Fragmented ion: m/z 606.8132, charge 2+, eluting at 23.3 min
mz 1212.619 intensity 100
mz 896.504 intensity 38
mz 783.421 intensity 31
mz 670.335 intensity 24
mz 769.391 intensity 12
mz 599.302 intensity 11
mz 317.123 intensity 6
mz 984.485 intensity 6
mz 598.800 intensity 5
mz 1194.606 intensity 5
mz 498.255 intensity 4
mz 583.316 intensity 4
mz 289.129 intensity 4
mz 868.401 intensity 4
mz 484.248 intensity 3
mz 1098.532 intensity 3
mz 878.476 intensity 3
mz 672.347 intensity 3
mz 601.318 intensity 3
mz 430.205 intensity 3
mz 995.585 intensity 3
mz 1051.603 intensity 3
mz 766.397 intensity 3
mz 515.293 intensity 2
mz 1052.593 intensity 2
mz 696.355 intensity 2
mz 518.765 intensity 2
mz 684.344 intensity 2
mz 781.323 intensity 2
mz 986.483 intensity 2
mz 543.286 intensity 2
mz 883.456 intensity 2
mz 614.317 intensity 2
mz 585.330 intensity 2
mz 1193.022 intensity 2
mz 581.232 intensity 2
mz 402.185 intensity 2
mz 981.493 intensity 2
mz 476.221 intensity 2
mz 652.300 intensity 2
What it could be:
* C(+57.02)GVLLATWHR - high, 99%
Theoretical neutral mass: 1211.6233 Da
Intensity explained: 75%
Bonds covered: 7 of 9
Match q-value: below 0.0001
Protein's organism: Periconia digitata
Precursor neutral mass: 1211.612 Da
Residues whose order the peaks leave open: W8-R10
Fragment assignments: [(1212.619, "precursor"), (896.504, "y7"), (783.421, "y6"), (670.335, "y5"), (599.302, "y4"), (317.123, "b3"), (498.255, "y3"), (289.129, "a3"), (430.205, "b4"), (995.585, "y8"), (766.397, "y6-NH3"), (1052.593, "y9"), (543.286, "b5"), (883.456, "b8-H2O"), (614.317, "b6")]

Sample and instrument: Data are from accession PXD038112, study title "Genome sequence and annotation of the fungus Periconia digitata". organism=Periconia digitata. Sample conditions: strain: Y3 (CNCM I-4278); material: mycelium. Proteins were subjected to digestion with trypsin. Instrument for these spectra: timsTOF Pro.